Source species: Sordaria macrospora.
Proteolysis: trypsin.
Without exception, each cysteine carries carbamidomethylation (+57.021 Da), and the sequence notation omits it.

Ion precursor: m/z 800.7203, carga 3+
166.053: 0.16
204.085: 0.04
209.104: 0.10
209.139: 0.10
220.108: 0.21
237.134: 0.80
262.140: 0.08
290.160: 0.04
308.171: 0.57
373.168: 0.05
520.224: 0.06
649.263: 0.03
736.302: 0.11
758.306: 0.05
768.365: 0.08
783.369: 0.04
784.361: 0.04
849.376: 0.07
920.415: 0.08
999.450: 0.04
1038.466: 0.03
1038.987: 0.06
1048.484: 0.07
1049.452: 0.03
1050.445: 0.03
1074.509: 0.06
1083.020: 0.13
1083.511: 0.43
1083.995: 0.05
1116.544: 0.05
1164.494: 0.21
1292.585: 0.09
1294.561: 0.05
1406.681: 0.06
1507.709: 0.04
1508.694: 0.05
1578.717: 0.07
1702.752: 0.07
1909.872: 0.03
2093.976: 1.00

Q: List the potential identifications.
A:
1. VHAPSTTEATLKDEALSEEEDK, probability 0.99

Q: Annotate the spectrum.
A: 237.134 -> b2+; 308.171 -> b3+; 1164.494 -> y10+; 736.302 -> y6+; 209.104 -> internal HA; 209.139 -> a2+; 1292.585 -> y11+; 262.140 -> y2+; 920.415 -> y8+; 849.376 -> y7+; 520.224 -> y4+; 373.168 -> y3-H2O+; 290.160 -> b3-H2O+; 649.263 -> y5+; 1038.466 -> y19-NH3++; 1049.452 -> y9+

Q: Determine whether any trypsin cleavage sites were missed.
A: 1: after K12.